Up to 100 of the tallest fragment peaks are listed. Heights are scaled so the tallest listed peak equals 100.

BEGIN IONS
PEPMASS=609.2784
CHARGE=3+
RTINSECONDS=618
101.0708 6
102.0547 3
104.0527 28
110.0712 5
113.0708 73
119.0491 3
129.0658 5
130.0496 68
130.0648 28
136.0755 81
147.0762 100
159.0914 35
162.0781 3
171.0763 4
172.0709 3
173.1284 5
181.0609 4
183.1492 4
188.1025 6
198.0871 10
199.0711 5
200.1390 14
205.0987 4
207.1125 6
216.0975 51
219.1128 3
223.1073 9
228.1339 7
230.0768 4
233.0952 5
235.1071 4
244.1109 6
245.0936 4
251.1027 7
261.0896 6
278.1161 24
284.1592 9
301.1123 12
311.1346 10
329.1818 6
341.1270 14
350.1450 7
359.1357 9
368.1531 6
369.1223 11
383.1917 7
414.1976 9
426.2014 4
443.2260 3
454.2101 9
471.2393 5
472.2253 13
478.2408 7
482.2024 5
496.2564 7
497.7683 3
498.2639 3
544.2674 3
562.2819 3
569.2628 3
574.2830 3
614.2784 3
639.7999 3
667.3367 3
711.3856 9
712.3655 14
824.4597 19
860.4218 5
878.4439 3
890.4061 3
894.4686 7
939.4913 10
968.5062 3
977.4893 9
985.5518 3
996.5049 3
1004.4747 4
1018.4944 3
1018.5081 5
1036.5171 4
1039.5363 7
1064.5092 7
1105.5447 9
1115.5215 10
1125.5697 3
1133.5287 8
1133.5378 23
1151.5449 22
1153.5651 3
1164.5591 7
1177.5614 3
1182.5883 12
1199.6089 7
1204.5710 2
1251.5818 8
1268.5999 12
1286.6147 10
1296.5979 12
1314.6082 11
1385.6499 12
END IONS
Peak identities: 147.0762: y1 | 278.1161: y2 | 368.1531: b3 | 496.2564: b4 | 878.4439: b8 | 1064.5092: b9 | 1151.5449: b10 | 1314.6082: b11 | 1385.6499: b12 | 129.0658: y1-H2O | 130.0496: y1-NH3 | 261.0896: y2-NH3 | 350.1450: b3-H2O | 478.2408: b4-H2O | 860.4218: b8-H2O | 1133.5378: b10-H2O | 1296.5979: b11-H2O | 102.0547: a1 | 1036.5171: a9 | 1286.6147: a11 | 207.1125: int. YA-CO | 223.1073: int. SY-CO | 235.1071: int. YA | 251.1027: int. SY | 359.1357: int. GDW | 383.1917: int. PLGD | 101.0708: immonium Q | 104.0527: immonium M | 110.0712: immonium H | 136.0755: immonium Y | 159.0914: immonium W
Sequences that fit:
- ETHKPLGDWSYAYMQ (prob. 99%)
Modifications: none
Molecular formula: C83H116N20O25S
Calculated mass: 1824.8141 Da
Mass error: -0.4 ppm
Explained intensity: 49%
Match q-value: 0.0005
Order not fixed by the main ion series: E1-H3, P5-D8

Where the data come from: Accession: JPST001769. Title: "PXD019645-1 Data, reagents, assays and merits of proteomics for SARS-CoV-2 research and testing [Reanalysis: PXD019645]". Peptides were produced with trypsin as the protease. Spectra were acquired on Orbitrap Fusion Lumos.